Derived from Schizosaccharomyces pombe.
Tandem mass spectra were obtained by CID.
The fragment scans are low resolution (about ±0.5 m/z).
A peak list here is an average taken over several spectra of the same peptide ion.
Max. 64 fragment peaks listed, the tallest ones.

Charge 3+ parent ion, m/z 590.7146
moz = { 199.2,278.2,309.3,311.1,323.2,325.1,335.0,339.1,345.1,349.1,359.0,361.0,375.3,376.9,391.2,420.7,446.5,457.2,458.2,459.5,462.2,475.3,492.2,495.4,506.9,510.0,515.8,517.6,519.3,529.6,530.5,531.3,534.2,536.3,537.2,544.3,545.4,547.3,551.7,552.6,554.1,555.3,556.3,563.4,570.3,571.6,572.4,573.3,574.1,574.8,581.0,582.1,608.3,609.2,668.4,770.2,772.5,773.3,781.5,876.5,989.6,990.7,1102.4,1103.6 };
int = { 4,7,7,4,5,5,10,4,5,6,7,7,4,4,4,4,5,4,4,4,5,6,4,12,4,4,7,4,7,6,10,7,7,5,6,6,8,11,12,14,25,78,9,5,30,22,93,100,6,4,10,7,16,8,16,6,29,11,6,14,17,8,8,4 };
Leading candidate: ILPYILYLIIPLLGR (99%)
Mods: none
Chemical formula: C90H148N18O18
Calculated mass: 1769.1219 Da
Source protein: TATA-binding protein-associated factor mot1 (mot1, O43065)
Position in protein: 1272-1286
Residues the ladder does not order: P3-Y7, L13-R15
Explained peaks:
199.2: a2
278.2: y5(2+)
335.0: y6(2+)
345.1: y3
391.2: y7(2+)
458.2: y4
495.4: b8(2+)
551.7: b9(2+)
555.3: y5
556.3: y5 M+1
572.4: a5
608.3: b10(2+)
668.4: y6
772.5: y13(2+)
781.5: y7
876.5: b7
989.6: b8
990.7: b8 M+1